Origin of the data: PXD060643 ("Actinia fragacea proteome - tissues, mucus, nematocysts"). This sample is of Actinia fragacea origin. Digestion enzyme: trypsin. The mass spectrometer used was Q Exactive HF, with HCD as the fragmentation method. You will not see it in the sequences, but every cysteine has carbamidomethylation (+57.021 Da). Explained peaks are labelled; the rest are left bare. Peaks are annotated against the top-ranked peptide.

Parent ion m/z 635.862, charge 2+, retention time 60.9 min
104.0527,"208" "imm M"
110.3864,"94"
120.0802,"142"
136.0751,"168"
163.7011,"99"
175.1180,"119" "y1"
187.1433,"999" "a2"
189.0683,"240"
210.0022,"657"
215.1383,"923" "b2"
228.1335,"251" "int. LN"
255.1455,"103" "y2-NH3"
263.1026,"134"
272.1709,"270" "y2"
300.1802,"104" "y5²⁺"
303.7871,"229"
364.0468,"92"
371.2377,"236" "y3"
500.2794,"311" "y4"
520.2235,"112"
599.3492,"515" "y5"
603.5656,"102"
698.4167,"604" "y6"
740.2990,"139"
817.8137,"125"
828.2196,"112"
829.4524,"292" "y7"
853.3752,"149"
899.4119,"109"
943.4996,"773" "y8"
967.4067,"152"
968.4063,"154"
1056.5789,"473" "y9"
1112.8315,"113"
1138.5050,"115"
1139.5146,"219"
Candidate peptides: {"TLLNMVVEVPR": "99%"}
Chemical formula: C56H99N15O16S
Explained intensity: 64%
From protein: Inorganic pyrophosphatase (LOC116288228, A0A6P8HE66)
Location: 80-90